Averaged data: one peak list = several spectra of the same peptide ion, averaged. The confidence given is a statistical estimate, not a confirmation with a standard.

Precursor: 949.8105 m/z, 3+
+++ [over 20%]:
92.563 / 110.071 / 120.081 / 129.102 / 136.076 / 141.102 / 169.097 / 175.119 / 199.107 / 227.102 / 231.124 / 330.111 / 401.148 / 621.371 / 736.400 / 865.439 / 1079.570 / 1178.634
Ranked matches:
1. APECIEFANKHNMALVTIEDLVAYR: good, 90%
PTMs: none
Formula: C126H199N33O38S2
Monoisotopic mass: 2846.4095 Da
Matched intensity: 83%
Source protein: 3,4-dihydroxy-2-butanone 4-phosphate synthase (ribB, P0A7J0)
Stretches of unproven order: A1-P2, E3-C4, I5-L15, T17-I18, L21-Y24
Interpreted peaks:
110.071 imm(H)
120.081 imm(F)
136.076 imm(Y)
141.102 a2
169.097 b2
175.119 y1
199.107 int(PE-CO)
227.102 int(PE)
330.111 int(PEC)
401.148 b4
621.371 y5
736.400 y6
865.439 y7
1079.570 y9
1178.634 y10

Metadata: This one is from Escherichia coli. Ions fragmented via HCD.